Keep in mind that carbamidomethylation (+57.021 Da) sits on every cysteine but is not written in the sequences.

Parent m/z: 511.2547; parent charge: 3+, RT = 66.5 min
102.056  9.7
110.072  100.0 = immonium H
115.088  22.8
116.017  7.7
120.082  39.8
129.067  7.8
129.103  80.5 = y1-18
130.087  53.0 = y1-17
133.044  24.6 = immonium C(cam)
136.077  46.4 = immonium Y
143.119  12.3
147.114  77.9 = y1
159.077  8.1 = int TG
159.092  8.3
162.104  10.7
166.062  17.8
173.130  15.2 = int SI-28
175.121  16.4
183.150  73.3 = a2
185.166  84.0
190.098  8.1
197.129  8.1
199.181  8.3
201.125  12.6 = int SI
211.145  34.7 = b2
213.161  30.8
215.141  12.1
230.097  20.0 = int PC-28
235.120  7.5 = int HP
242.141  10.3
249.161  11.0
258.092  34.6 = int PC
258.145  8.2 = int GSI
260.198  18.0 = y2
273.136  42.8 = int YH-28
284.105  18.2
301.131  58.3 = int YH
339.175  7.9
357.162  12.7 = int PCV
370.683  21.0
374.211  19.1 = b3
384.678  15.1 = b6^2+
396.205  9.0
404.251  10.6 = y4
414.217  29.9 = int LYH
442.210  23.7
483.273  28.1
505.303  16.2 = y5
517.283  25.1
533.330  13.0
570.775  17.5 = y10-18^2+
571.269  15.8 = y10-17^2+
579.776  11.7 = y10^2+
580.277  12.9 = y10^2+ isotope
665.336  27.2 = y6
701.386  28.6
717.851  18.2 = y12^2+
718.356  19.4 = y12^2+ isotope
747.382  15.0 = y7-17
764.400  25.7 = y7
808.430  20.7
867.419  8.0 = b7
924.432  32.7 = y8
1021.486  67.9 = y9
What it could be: {"PLYHPCVCTGSIK": 0.99}
Modifications: only the fixed ones
Chemical formula: C67H106N18O19S2
Mass error: +6.5 ppm
Matched intensity: 68%
Protein's organism: Homo sapiens
Order not shown by the fragments: G10-S11

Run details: The analysed material came from Homo sapiens. Experimental condition: method: Q Exactive, LC-MS/MS. Digestion: trypsin. Fragmented using HCD.